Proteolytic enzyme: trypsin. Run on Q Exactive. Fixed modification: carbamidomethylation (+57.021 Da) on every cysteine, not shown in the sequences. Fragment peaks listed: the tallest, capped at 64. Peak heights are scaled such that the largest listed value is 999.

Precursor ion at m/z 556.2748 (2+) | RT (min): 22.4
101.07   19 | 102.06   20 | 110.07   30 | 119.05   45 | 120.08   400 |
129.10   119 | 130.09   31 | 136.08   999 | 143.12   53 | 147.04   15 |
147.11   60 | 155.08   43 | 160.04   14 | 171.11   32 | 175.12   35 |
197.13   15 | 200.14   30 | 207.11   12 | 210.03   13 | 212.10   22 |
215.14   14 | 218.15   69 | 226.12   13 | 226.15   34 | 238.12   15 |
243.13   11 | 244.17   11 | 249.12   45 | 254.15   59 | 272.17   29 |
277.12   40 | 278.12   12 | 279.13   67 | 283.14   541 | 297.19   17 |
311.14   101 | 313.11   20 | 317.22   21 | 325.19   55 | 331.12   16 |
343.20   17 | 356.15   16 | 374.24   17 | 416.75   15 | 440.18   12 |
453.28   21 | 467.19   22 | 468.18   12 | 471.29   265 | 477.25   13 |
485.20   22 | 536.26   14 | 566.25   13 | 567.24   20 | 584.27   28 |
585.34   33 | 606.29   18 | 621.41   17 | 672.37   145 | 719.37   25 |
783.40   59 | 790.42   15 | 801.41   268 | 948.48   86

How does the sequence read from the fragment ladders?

For precursor m/z 556.2748 and charge 2+: neutral mass 1110.535 Da.

Reading the y ions from the C-terminus, with water plus a proton (19.018) as the start:
y1 147.11: +128.09 = K
y2 218.15: +71.04 = A
y3 317.22: +99.07 = V
y4 374.24: +57.02 = G
y5 471.29: +97.05 = P
y6 585.34: +114.05 = N
y7 672.37: +87.03 = S
y8 801.41: +129.04 = E
y9 948.48: +147.07 = F
Step from the last y ion to MH+: 163.06 = Y

b ladder, starting at 1.007 for a proton, read from the N-terminus:
b2 311.14: +310.13 = a mass that would fit F + Y
b3 440.18: +129.04 = E

Assigned peptide YFESNPGVAK, theoretical mass 1110.535 Da.

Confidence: 0.99
Assigned peaks:
immonium Y 136.08
a2 283.14
immonium F 120.08
y8 801.41
y5 471.29
y7 672.37
y1-H2O 129.10
b2 311.14
y9 948.48
y2 218.15
y1 147.11
int(PGV) 254.15
y8-H2O 783.40
int(PGVA) 325.19
int(VA-CO) 143.12
int(FE-CO) 249.12
int(PG) 155.08
int(FE) 277.12
y6 585.34
int(VA) 171.11
y1-NH3 130.09
y2-H2O 200.14
int(NP) 212.10
y3 317.22
immonium E 102.06
int(ESN-H2O) 313.11
y4 374.24
int(ESN) 331.12
int(SNPG) 356.15
b3 440.18